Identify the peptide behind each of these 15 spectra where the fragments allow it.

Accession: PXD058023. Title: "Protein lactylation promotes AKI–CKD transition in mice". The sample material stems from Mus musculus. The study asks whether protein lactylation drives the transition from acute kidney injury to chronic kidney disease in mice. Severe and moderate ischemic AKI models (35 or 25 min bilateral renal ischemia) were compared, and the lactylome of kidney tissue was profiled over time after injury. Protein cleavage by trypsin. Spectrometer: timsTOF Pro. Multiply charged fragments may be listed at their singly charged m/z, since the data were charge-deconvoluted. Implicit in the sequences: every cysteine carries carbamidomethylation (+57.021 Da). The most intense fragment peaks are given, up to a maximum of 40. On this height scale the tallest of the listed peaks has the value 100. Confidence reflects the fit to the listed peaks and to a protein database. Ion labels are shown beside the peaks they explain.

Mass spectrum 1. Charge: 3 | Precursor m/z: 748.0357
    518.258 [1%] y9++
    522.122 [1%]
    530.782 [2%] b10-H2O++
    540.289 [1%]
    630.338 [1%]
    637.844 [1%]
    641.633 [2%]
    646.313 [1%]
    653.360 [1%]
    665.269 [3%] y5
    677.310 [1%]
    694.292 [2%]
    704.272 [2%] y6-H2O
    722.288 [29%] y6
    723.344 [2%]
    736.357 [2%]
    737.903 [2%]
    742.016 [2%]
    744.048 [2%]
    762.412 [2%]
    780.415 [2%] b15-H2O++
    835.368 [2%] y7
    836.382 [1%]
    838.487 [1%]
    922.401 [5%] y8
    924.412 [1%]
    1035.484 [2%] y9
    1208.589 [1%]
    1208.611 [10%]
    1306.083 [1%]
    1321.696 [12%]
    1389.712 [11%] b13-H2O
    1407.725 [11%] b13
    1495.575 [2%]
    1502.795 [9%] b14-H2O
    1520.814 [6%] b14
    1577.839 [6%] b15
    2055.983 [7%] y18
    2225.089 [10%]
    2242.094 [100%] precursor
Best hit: SVGNIHAGK[+86.0368]QELSIGTNCDR [uncertain]

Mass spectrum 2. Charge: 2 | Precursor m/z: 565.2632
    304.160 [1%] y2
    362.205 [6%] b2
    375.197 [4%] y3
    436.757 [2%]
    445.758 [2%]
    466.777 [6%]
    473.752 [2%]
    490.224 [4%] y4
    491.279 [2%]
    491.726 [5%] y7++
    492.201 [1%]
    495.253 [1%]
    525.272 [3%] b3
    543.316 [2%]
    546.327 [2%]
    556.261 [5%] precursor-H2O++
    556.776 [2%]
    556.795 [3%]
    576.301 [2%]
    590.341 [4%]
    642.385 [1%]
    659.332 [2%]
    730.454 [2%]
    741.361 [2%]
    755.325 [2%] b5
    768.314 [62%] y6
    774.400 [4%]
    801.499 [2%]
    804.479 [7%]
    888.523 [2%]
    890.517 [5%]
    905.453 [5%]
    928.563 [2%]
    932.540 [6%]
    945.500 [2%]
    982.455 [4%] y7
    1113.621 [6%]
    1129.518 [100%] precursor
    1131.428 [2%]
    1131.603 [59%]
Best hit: FK[+86.0368]YDDAER [probable]
Mass error: +2.7 ppm
Bond coverage: 6 of 7
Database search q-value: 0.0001
Protein match: Elongation factor 1-delta (Eef1d, P57776)
Order not shown by the fragments: E7-R8

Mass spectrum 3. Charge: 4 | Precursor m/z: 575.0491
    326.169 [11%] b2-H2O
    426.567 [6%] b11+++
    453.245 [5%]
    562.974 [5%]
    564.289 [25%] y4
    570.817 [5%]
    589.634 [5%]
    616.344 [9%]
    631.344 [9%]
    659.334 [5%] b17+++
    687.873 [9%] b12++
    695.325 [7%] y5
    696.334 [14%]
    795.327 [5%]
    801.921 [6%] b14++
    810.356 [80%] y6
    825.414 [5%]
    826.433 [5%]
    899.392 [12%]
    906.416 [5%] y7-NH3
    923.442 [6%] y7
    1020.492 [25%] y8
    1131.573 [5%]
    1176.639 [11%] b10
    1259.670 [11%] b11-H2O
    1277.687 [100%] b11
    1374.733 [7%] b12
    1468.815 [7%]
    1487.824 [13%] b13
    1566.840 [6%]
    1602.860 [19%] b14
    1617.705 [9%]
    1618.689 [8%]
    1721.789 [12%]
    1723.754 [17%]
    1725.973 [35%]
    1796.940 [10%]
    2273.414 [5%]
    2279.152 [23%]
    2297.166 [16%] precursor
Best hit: EK[+86.0368]LPVHKSGNTPLDMNQFR [outside chance]

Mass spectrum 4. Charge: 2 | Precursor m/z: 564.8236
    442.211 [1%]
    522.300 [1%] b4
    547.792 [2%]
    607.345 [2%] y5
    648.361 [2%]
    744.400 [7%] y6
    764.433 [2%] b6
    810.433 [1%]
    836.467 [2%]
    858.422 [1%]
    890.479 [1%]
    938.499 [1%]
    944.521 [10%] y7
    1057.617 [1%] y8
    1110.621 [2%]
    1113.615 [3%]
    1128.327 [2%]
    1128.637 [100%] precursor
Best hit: ALK[+72.0211]HELAFK [probable]
Mass error: -1.1 ppm
Bond coverage: 5 of 8
Protein match: Protein RUFY3 (Rufy3, Q9D394)
Order not shown by the fragments: E5-L6, A7-K9

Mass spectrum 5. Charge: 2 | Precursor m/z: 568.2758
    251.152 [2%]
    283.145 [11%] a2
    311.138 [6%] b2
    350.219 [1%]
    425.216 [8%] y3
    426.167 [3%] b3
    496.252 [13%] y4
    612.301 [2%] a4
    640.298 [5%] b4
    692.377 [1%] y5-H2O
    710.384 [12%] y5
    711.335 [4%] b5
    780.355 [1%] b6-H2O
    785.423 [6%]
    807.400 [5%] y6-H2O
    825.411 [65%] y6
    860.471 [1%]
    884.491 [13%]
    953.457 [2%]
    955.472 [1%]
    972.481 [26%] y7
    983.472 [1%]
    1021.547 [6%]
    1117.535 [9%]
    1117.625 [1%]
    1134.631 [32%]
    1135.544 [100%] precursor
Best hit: YFDK[+86.0368]ASYR [probable]
Mass error: +2.2 ppm
Bond coverage: 5 of 7
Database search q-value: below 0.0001
Order not shown by the fragments: S6-R8

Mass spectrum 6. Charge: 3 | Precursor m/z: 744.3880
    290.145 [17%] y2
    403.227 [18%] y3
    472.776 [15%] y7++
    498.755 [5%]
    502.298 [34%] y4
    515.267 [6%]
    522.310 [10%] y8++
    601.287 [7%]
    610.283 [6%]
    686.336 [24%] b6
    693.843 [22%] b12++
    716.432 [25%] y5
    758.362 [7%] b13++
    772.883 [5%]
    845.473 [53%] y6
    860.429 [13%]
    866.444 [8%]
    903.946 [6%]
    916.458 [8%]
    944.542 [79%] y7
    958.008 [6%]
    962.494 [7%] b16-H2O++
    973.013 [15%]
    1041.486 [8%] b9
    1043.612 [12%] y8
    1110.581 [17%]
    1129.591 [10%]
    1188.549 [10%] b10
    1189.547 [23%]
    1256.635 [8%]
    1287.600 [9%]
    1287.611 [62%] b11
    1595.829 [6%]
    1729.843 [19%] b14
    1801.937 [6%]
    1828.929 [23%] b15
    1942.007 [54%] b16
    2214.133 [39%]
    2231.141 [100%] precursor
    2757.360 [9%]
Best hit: KVEEAEPEEFVVEK[+86.0368]VLDR [probable]
Mass error: +2.4 ppm
Bond coverage: 9 of 17
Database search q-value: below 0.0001
Protein match: Chromobox protein homolog 3 (Cbx3, P23198)
Order not shown by the fragments: K1-E6, P7-E9, D17-R18

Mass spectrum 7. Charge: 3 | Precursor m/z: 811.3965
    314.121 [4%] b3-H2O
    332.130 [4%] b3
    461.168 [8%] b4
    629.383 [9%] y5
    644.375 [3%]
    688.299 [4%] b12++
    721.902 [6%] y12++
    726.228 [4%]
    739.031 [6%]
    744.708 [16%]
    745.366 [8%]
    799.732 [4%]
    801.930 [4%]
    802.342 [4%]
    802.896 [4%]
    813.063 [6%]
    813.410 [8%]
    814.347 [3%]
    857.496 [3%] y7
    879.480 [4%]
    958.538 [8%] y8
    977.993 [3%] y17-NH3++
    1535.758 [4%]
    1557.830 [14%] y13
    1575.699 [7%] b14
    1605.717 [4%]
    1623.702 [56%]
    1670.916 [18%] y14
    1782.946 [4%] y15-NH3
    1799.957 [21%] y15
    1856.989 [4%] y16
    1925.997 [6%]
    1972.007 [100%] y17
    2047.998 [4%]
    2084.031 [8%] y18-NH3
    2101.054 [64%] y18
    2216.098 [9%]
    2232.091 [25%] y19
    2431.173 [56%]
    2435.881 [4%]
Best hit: EAMEDGEIDGNK[+86.0368]VTLDWAKPK [probable]
Mass error: +4.1 ppm
Bond coverage: 12 of 20
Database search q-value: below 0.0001
Protein match: Nucleolin (Ncl, P09405)
Order not shown by the fragments: E1-A2, G10-K12, L15-D16, W17-K21

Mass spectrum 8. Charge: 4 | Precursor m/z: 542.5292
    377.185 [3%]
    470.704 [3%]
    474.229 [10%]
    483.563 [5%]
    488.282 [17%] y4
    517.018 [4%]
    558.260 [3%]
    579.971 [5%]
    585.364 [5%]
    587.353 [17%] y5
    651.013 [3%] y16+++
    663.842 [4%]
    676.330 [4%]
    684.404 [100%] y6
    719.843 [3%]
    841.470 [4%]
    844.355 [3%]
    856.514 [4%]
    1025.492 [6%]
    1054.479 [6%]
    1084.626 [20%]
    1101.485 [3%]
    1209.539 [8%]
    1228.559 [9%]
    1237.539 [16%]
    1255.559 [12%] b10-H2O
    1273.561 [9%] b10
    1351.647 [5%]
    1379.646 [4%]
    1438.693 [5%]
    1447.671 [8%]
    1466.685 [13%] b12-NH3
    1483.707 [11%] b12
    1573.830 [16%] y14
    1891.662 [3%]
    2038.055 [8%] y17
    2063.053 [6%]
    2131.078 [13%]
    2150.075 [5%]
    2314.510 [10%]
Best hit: ESK[+86.0368]YGAHNYHPLPVALER [outside chance]

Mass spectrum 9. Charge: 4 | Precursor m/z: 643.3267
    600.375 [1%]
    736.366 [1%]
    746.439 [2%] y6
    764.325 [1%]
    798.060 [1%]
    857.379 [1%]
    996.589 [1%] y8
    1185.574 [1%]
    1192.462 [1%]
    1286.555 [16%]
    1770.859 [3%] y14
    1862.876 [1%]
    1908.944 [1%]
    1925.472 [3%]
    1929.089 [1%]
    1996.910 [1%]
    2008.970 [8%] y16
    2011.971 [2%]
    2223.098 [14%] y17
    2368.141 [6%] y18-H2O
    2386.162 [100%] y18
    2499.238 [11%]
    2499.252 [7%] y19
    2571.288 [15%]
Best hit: ALYK[+86.0368]THACYEHNHIFPLLEK [outside chance]

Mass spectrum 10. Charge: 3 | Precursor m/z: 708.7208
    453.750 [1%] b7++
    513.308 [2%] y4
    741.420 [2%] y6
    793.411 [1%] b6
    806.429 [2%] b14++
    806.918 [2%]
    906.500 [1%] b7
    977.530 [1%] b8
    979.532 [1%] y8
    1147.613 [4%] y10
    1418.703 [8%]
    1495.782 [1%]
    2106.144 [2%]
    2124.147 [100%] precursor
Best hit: HQK[+72.0211]VVEIAPATHLDPQLR [outside chance]

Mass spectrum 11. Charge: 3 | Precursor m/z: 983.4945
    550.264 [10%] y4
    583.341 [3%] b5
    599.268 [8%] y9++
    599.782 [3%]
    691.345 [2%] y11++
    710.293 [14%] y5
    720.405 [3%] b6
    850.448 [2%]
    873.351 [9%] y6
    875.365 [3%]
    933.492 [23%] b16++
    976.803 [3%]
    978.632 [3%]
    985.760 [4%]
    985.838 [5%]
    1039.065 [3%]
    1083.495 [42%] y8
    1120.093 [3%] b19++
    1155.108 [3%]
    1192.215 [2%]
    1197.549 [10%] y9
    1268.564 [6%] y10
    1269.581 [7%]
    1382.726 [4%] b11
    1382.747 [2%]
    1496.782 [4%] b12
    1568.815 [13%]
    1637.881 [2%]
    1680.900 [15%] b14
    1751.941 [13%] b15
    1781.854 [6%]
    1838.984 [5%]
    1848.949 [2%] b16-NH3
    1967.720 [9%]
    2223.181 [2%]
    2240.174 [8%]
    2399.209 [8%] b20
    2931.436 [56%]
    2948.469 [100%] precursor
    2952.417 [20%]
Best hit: IIENLHDVAYK[+86.0368]NALANPLYCPDYR [outside chance]

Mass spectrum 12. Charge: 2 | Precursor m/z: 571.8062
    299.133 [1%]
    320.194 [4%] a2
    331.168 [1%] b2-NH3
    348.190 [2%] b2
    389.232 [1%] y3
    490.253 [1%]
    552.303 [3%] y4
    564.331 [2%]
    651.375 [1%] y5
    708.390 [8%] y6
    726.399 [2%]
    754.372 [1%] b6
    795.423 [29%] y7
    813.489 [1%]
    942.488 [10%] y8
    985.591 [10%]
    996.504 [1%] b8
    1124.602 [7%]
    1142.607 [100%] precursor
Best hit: K[+72.0211]FSGVYLEK [favoured]

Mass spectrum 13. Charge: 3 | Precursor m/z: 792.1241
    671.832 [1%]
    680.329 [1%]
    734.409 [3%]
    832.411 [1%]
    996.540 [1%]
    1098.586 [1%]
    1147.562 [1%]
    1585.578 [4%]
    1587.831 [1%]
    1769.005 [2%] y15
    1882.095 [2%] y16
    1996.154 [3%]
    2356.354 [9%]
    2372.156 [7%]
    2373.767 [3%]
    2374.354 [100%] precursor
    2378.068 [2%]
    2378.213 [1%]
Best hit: EHLLLAKQIGVEHVVVYVNK[+86.0368] [outside chance] / EHLLLAK[+86.0368]QIGVEHVVVYVNK [outside chance]
Same sequence; the site is what is uncertain.

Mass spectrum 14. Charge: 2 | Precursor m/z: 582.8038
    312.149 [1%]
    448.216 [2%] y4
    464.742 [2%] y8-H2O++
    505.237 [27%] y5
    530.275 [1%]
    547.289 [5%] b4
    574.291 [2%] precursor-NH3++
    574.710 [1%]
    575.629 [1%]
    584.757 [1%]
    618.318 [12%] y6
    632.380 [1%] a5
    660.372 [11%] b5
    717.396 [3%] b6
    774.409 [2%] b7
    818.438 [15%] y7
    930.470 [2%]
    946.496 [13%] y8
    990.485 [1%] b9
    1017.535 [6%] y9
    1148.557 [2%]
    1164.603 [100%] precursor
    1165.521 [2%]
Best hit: FAQK[+72.0211]IGGSER [probable]
Mass error: -0.4 ppm
Bond coverage: 8 of 9
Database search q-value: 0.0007
Protein match: Cysteine and glycine-rich protein 1 (Csrp1, P97315)
Order not shown by the fragments: S8-E9

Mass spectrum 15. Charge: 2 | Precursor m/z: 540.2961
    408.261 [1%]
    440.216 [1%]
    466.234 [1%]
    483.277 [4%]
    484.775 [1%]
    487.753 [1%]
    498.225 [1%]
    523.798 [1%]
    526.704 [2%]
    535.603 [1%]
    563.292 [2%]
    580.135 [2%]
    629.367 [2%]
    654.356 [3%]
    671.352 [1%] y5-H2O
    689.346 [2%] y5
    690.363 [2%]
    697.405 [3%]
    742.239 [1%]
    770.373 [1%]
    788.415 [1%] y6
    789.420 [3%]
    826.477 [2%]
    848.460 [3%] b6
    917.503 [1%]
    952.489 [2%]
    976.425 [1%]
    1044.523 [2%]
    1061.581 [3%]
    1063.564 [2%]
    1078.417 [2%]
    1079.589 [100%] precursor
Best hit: KYVQK[+86.0368]DGR [outside chance]